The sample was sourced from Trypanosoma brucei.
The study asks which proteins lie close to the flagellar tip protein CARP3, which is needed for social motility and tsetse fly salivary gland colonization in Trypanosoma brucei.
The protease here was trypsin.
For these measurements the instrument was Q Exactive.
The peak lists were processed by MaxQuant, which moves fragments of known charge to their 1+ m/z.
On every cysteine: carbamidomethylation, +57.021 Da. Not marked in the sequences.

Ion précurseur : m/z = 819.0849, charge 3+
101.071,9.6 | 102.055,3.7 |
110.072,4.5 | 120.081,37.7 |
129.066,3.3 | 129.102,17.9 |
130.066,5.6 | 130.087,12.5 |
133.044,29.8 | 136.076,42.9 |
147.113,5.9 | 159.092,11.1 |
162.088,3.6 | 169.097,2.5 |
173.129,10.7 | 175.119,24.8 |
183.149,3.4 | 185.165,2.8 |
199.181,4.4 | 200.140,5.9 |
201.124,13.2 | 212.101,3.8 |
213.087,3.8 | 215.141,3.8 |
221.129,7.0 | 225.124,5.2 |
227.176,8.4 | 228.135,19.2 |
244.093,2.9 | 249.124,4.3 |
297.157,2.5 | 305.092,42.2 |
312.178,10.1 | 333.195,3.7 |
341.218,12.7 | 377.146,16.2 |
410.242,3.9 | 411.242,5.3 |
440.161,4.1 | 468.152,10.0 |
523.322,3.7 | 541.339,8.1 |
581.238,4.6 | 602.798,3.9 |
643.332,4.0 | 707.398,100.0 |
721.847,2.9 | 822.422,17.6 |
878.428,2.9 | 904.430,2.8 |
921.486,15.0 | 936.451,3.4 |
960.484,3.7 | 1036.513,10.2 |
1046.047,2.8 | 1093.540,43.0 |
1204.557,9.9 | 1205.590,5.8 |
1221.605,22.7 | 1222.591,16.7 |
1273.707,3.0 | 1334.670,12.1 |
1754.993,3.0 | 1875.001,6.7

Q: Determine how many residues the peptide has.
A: 22 residues in total.

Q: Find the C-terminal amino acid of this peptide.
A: That is arginine (R).

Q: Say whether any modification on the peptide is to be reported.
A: No, none to report.

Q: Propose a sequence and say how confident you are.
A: SGCYISLLNLIQGDVDPAQVHR (0.99)

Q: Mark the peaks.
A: 175.119: y1 +R; 312.178: y2 +H; 411.242: y3 +V; 707.398: y6 +PAQ; 822.422: y7 +D; 921.486: y8 +V; 1036.513: y9 +D; 1093.540: y10 +G; 1221.605: y11 +Q; 1334.670: y12 +I; 1875.001: y17; 305.092: b3 +SGC; 468.152: b4 +Y; 581.238: b5 +I; 297.157: y5-NH3(2+); 1204.557: y11-NH3; 602.798: y11-NH3(2+); 440.161: a4; 169.097: internal PA; 173.129: internal IS-CO; 199.181: internal LL-CO; 200.140: internal LN-CO; 201.124: internal IS; 213.087: internal DP; 227.176: internal LL; 228.135: internal LN; 341.218: internal LLN; 101.071: Q immonium; 110.072: H immonium; 133.044: C(cam) immonium; 136.076: Y immonium